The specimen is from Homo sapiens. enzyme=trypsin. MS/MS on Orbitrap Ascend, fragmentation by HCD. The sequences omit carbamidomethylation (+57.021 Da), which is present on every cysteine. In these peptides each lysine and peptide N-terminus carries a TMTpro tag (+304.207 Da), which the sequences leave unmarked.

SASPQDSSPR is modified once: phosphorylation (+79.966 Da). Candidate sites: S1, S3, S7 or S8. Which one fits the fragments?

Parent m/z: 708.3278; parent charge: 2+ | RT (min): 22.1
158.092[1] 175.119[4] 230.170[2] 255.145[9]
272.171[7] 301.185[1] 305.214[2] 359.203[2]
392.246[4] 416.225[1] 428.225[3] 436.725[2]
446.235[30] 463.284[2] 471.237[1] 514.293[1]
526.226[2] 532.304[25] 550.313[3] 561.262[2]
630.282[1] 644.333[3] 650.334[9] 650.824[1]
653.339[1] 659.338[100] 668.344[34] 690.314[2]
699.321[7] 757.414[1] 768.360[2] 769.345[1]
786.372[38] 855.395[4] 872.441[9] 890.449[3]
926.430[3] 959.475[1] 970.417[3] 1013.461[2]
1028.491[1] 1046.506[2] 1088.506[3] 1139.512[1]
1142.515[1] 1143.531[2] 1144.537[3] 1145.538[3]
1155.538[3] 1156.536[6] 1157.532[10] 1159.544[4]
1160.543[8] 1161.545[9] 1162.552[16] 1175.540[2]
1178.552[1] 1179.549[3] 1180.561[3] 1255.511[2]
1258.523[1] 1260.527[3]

Putting the modification on S3 matches b1 at 392.246 and b2 at 463.284; putting it on S1 does not. Supporting ion data: y4 at 446.235, y7 at 786.372 and b6 at 970.417. Fit: S3, not S7. S3, not S8, is consistent with y4 at 446.235, y7 at 786.372 and b6 at 970.417. Localized to S3: SAS(+79.97)PQDSSPR.

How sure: very high, 99%
Peak labels:
- y1, 175.119
- y2, 272.171
- y3, 359.203
- y4, 446.235
- y5, 561.262
- y7, 786.372
- b1, 392.246
- b2, 463.284
- b3, 630.282
- b5, 855.395
- b6, 970.417
- y1-NH3, 158.092
- y2-NH3, 255.145
- y4-H2O, 428.225
- y7-H2O, 768.360
- y7-NH3, 769.345
- y9-H3PO4, 926.430
- b3-H3PO4, 532.304
- b5-H3PO4, 757.414
- b6-H3PO4, 872.441
- b7-H3PO4, 959.475
- b8-H3PO4, 1046.506
- precursor-H3PO4(2+), 659.338
- precursor-H2O(2+), 699.321
- whole tag, 305.214